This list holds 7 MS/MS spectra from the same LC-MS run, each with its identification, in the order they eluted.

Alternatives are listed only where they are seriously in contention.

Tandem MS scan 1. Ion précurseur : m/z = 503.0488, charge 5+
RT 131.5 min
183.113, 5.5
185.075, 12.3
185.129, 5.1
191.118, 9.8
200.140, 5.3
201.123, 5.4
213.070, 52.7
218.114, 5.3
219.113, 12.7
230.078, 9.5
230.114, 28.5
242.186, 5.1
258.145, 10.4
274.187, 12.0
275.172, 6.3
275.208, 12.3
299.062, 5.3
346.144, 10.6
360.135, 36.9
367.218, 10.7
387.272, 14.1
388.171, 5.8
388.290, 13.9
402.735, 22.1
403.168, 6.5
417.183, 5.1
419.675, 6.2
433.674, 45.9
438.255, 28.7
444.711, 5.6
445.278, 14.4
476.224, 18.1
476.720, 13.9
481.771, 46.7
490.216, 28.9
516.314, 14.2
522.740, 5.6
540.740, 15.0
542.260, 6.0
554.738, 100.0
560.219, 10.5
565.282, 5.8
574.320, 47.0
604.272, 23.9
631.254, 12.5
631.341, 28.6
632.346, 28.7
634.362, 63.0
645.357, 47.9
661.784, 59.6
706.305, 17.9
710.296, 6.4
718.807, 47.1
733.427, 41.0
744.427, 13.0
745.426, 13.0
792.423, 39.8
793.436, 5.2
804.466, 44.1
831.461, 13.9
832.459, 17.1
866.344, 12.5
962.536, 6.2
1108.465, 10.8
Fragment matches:
- y2+ +KK, 275.208
- y3+ +L, 388.290
- y5+ +MD, 634.362
- y6+ +V, 733.427
- y6++, 367.218
- y7+ +A, 804.466
- y7++, 402.735
- y8++ +A, 438.255
- y9+ +S, 962.536
- y9++, 481.771
- b7+, 706.305
- b8+ +C[Carbamidomethyl], 866.344
- b8++, 433.674
- b9++ +I, 490.216
- b10+ +E, 1108.465
- b10++, 554.738
- b11++ +V, 604.272
- b12++ +D, 661.784
- b13++ +N, 718.807
- b13-NH3++, 710.296
- int IS-H2O, 183.113
- int IS, 201.123
- int DN, 230.078
- int SAA, 230.114
- int LK, 242.186
- int VMD, 346.144
- int C[Carbamidomethyl]IE, 403.168
- int AVMD, 417.183
Sequence: AGGM[Oxidation]HHVC[Carbamidomethyl]IEVDNISAAVMDLKK
Confidence in the match: almost certain, 99%
Mods: oxidation on M4 and carbamidomethylation on C8 | Backbone bonds with an ion: 14 of 22 | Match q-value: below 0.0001
Probable second peptide in the scan: ALENNMSLDEIVR [z=3] - b2+ 185.129, y2+ 274.187, y3+ 387.272, y4+ 516.314, b5+ 542.260, y5+ 631.341, y6+ 744.427, y7+ 831.461

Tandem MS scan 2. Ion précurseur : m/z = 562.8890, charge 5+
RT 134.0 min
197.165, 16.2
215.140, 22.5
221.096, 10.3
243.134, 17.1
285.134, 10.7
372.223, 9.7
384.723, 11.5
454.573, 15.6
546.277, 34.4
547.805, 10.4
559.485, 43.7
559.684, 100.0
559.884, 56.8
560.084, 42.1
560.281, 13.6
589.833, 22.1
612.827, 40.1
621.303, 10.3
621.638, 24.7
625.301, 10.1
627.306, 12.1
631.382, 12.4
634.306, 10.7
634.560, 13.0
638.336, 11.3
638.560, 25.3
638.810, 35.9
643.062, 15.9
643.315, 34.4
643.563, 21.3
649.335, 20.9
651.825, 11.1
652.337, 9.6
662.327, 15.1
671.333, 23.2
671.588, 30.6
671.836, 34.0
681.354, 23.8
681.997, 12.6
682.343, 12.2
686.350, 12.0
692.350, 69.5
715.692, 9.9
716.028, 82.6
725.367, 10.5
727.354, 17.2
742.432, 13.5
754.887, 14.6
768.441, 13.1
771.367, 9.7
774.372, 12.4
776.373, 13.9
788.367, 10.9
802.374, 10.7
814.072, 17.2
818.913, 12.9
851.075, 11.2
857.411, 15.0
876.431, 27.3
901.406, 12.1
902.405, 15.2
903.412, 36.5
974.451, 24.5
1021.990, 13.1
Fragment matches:
- y10++, 612.827
- y11++ +H, 681.354
- y11+++, 454.573
- y12++ +F, 754.887
- y14++ +GA, 818.913
- y14+++, 546.277
- y15++ +D, 876.431
- y16+++ +Q, 627.306
- y17++ +Y, 1021.990
- y18+++ +H, 727.354
- y19+++ +F, 776.373
- y20+++ +L, 814.072
- b5+, 631.382
- b6+ +H, 768.441
- b6++, 384.723
- b11++, 651.825
- b12++ +F, 725.367
- b21+++, 851.075
- b11-NH3++, 643.315
- precursor-NH3^5, 559.485
- precursor-NH3^5 isotope, 559.684
- precursor-NH3^5 2nd isotope, 559.884
- precursor-NH3^5 3rd isotope, 560.084
Sequence: KIELFHYQDGAFHMQYDRAVTLK
Confidence in the match: almost certain, 99%
Mods: none | Backbone bonds with an ion: 11 of 22 | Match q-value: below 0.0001

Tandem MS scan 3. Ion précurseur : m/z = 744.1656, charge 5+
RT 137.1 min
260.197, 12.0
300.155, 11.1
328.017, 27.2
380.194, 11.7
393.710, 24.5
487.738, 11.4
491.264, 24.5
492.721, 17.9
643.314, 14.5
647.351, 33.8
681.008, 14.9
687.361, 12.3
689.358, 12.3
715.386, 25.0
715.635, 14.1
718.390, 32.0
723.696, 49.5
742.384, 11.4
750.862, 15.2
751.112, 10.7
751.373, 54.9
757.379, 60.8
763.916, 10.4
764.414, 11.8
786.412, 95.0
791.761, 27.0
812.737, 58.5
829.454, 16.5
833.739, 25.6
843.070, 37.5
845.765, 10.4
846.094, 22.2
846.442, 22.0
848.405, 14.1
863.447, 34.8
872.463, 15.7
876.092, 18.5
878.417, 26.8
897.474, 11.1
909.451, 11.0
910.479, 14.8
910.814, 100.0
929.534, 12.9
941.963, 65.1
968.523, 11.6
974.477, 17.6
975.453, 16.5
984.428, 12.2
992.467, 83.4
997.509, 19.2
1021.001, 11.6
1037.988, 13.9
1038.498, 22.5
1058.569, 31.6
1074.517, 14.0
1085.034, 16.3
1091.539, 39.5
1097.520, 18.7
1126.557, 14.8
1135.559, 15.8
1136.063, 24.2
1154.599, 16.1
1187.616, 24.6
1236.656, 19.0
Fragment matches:
- y4+, 491.264
- y6+ +GV, 647.351
- y7+ +A, 718.390
- y8+ +C[Carbamidomethyl], 878.417
- y9+ +N, 992.467
- y10+ +V, 1091.539
- b18+++, 643.314
- b19++ +I, 1021.001
- b19+++, 681.008
- b20++ +Q, 1085.034
- b20+++, 723.696
- b21++ +T, 1135.559
- b21+++, 757.379
- b23+++ +PC[Carbamidomethyl], 843.070
- b24+++ +V, 876.092
- y10-NH3+, 1074.517
- b21-H2O++, 1126.557
- int AVE, 300.155
- b21++ isotope, 1136.063
Sequence: TDDFGVRRVAAVETEHGSIQTPC[Carbamidomethyl]VVNC[Carbamidomethyl]AGVWASK
Confidence in the match: highly likely, 90%
Mods: carbamidomethylation on C23 and carbamidomethylation on C27 | Backbone bonds with an ion: 11 of 33 | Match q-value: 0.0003

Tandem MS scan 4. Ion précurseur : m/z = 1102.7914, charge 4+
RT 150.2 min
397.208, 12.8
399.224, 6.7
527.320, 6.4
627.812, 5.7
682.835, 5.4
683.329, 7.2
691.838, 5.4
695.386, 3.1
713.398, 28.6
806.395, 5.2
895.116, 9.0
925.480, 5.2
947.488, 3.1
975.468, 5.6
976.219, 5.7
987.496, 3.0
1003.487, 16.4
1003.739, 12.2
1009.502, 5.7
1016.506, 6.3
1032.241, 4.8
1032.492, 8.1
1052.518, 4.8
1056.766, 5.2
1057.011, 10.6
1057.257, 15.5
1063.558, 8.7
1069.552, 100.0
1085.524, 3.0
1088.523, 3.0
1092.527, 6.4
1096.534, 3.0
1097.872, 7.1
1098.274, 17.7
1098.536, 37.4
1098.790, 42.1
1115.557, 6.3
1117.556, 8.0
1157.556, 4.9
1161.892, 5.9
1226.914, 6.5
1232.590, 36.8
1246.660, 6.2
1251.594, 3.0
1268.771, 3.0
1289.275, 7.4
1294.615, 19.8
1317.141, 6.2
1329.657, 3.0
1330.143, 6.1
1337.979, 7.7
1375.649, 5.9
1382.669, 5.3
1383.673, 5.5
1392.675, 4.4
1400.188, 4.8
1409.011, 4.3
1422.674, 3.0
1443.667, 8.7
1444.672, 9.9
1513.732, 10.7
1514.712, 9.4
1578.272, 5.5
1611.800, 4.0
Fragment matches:
- y3+ +YSK, 397.208
- y8+, 1016.506
- y9+ +T, 1117.556
- y10++ +H, 627.812
- y11+ +Q, 1382.669
- y11++, 691.838
- y27++, 1611.800
- y29+++ +FN, 1161.892
- y31+++ +PD, 1232.590
- y32+++ +W, 1294.615
- y34+++ +DK, 1375.649
- y35++++ +V, 1056.766
- b4+, 399.224
- b5+ +K, 527.320
- b6+ +W, 713.398
- b8+ +PD, 925.480
- b23+++, 895.116
- b26++ +DLD, 1513.732
- b26+++, 1009.502
- b28+++ +QH, 1097.872
- b34+++, 1337.979
- y11-H2O++, 682.835
- y11-NH3++, 683.329
- b6-H2O+, 695.386
- precursor-H2O++++, 1098.274
- precursor-NH3++++, 1098.536
- y35++++ isotope, 1057.011
- y35++++ 2nd isotope, 1057.257
- precursor-NH3++++ isotope, 1098.790
- y11+ isotope, 1383.673
Sequence: ALVDKWPDFNTVVVRPREQEMGDDLDQHTNTYQIYSK
Confidence in the match: highly likely, 90%
Mods: none | Backbone bonds with an ion: 13 of 36 | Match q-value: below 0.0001

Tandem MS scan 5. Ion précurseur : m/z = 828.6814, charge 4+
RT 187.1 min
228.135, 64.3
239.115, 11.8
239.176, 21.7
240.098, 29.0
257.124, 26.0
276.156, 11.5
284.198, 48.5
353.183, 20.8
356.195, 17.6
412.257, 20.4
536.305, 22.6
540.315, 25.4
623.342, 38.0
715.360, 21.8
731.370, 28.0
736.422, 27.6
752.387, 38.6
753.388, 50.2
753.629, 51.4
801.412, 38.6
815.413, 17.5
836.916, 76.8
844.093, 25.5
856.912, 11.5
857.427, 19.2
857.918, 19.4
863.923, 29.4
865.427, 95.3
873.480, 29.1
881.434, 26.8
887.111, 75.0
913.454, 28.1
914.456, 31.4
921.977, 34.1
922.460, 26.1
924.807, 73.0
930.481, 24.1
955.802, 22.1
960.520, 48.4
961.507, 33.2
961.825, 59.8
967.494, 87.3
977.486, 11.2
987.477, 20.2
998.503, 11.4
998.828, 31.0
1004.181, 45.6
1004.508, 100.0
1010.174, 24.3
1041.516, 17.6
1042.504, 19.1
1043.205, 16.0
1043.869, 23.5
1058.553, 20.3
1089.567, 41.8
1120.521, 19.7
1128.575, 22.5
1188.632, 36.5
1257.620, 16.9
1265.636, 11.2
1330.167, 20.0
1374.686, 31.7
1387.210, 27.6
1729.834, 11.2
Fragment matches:
- y2+ +EK, 276.156
- y4+ +FL, 536.305
- y5+ +S, 623.342
- y6+ +L, 736.422
- y7+ +H, 873.480
- y8+ +S, 960.520
- y9+ +E, 1089.567
- y10+ +V, 1188.632
- y12+ +GE, 1374.686
- y13++ +S, 731.370
- y15++ +PN, 836.916
- y16+ +G, 1729.834
- y16++, 865.427
- y17++ +L, 921.977
- y20+++ +RQQ, 752.387
- y21+++ +F, 801.412
- y22++ +Q, 1265.636
- y22+++, 844.093
- y23++ +E, 1330.167
- y23+++, 887.111
- y24+++ +L, 924.807
- y25+++ +Q, 967.494
- y26+++ +Q, 1010.174
- y27+++ +V, 1043.205
- b3+ +ALV, 284.198
- b4+ +Q, 412.257
- b5+ +Q, 540.315
- y16-NH3++, 856.912
- y17-NH3++, 913.454
- y18-NH3++, 977.486
- y19-NH3++, 1041.516
- int VQ, 228.135
- int QQ, 257.124
- int VQQ, 356.195
Sequence: ALVQQLEQFRQQLGPNSGEVESHLSFLEK
Confidence in the match: almost certain, 99%
Mods: none | Backbone bonds with an ion: 21 of 28 | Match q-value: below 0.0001

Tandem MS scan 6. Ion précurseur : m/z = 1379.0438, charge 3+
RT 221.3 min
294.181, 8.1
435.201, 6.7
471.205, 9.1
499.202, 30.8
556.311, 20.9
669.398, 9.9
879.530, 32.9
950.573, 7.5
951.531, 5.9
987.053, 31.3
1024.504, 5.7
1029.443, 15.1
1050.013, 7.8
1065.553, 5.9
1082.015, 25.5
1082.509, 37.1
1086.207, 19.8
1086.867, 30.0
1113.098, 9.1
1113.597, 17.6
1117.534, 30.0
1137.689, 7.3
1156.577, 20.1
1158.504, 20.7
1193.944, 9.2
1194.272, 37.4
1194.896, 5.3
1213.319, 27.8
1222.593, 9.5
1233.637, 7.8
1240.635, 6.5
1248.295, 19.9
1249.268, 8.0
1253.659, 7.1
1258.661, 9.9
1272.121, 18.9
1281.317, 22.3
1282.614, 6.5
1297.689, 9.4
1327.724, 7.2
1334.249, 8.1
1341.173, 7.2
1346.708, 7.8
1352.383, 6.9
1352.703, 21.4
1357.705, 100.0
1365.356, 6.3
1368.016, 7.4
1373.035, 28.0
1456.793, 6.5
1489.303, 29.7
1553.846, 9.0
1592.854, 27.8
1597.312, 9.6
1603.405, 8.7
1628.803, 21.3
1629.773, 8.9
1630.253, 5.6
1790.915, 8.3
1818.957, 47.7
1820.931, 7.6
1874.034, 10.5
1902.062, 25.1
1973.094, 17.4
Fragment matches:
- y2+ +FK, 294.181
- y4+ +YV, 556.311
- y5+ +L, 669.398
- y7+ +PI, 879.530
- y8+ +A, 950.573
- y11+ +ETF, 1327.724
- y13+ +HQ, 1592.854
- y16+ +PIV, 1902.062
- y16++, 951.531
- y17+ +A, 1973.094
- y17++, 987.053
- y19++ +HD, 1113.098
- y27++, 1489.303
- y28++ +E, 1553.846
- y33++, 1818.957
- y34+++ +H, 1258.661
- b4+, 499.202
- b9+, 1029.443
- b10+ +E, 1158.504
- b19++, 1024.504
- b20++ +D, 1082.015
- b21++ +A, 1117.534
- b23++ +PI, 1222.593
- b24++ +V, 1272.121
- b30++, 1628.803
- b4-CH4SO+, 435.201
- a4+, 471.205
- precursor-CH4SO+++, 1357.705
- precursor-H2O+++, 1373.035
- b20++ isotope, 1082.509
- y19++ isotope, 1113.597
Sequence: VM[Oxidation]DHPGNYVEPTIVTGLAHDAPIVHQETFAPILYVFK
Confidence in the match: highly likely, 90%
Mods: oxidation on M2 | Backbone bonds with an ion: 16 of 36 | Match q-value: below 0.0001

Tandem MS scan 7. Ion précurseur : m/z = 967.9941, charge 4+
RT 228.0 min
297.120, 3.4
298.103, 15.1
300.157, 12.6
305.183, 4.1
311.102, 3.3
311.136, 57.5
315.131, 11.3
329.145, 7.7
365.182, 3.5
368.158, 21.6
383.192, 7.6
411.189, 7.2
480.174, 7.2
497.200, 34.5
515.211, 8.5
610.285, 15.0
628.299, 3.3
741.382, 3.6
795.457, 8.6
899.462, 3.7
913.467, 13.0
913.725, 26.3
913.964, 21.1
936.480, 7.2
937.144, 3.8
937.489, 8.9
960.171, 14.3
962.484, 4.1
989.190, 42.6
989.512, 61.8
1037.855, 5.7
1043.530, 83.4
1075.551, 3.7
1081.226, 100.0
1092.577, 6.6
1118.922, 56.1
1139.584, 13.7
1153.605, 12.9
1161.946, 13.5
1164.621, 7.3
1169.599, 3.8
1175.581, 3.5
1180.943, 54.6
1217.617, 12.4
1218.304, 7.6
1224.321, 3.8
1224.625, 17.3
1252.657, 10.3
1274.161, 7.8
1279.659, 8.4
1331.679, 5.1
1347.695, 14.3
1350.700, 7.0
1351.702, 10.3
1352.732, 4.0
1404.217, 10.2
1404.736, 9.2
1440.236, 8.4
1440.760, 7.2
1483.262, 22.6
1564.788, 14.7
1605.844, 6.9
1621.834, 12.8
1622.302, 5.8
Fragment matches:
- y3+ +SAK, 305.183
- y7+, 795.457
- y20++, 1217.617
- y21++ +L, 1274.161
- y22++ +F, 1347.695
- y23++ +L, 1404.217
- y23+++, 936.480
- y24+++ +A, 960.171
- y25++ +S, 1483.262
- y25+++, 989.190
- y26+++ +Y, 1043.530
- y27+++ +L, 1081.226
- y28+++ +I, 1118.922
- y29+++ +E, 1161.946
- y30+++ +G, 1180.943
- b3+ +EAQ, 329.145
- b5+ +GE, 515.211
- b6+ +I, 628.299
- b7+ +L, 741.382
- b11+, 1175.581
- b14+ +FLE, 1564.788
- b3-H2O+, 311.136
- b4-H2O+, 368.158
- b5-H2O+, 497.200
- b6-H2O+, 610.285
- int QGE-H2O, 297.120
- int GEI, 300.157
- int QGE, 315.131
Sequence: EAQGEILYSALFLEWFSEEARRIYGDIIYTSAK
Confidence in the match: highly likely, 90%
Mods: none | Backbone bonds with an ion: 14 of 32 | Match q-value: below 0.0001

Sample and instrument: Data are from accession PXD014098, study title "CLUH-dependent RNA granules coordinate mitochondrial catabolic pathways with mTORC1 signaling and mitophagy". Sample origin: Mus musculus. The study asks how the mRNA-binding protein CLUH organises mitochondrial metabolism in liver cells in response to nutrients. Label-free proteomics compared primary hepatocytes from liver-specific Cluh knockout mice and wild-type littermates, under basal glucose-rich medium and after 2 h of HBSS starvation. Proteins extracted in 4% SDS, acetone precipitated, reduced/alkylated, LysC/trypsin digested, SDB-RPS StageTip desalted; Easy nLC 1000 with 50 cm C18 column, 240 min gradient, Q Exactive Plus DDA top10 HCD; MaxQuant LFQ. Digestion: trypsin. The fragments were produced by HCD.